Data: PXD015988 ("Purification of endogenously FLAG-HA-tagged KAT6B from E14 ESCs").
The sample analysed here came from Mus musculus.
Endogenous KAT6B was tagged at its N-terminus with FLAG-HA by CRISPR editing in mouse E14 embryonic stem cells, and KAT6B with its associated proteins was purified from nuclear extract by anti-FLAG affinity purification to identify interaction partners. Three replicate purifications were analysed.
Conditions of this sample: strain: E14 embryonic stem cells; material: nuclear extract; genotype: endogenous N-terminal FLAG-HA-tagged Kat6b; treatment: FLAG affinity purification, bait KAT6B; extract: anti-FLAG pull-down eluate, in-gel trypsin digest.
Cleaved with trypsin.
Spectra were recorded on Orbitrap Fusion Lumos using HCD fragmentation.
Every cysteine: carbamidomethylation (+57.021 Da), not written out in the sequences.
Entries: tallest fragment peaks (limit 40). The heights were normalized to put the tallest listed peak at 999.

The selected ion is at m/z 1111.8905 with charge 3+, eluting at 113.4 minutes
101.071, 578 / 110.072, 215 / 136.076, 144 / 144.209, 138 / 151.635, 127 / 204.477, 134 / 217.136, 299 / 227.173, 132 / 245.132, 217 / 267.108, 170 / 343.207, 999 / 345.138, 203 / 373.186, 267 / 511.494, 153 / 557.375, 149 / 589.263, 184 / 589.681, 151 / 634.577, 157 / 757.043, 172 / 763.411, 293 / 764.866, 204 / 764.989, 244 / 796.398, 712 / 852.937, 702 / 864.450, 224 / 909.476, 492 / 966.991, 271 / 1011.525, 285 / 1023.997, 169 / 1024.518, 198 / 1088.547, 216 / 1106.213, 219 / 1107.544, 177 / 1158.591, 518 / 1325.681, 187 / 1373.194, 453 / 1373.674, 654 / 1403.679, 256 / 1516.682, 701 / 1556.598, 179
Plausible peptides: {"MLQTDPTARPTIHELLNDEFFTSGYIPAR": "probable"}
Chemical formula: C149H229N39O46S
Calculated mass: 3332.6500 Da
Precursor mass error: -0.1 ppm
Explained intensity: 70%
Bonds covered: 12 of 28
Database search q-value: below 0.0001
Protein match: Serine/threonine-protein kinase PLK1 (Plk1, Q07832)
Neutral mass: 3332.650 Da
What each peak is:
343.21 y3
763.41 y7
864.45 y8
1011.53 y9
1158.59 y10
1516.68 y13
1373.19 y24++
245.13 b2
373.19 b3
589.26 b5
1325.68 b12
796.40 b14++
852.94 b15++
909.48 b16++
1088.55 b19++
217.14 a2
1106.21 parent-NH3+++
227.17 LL internal
267.11 HE internal
345.14 QTD internal
101.07 imm(Q)
110.07 imm(H)
136.08 imm(Y)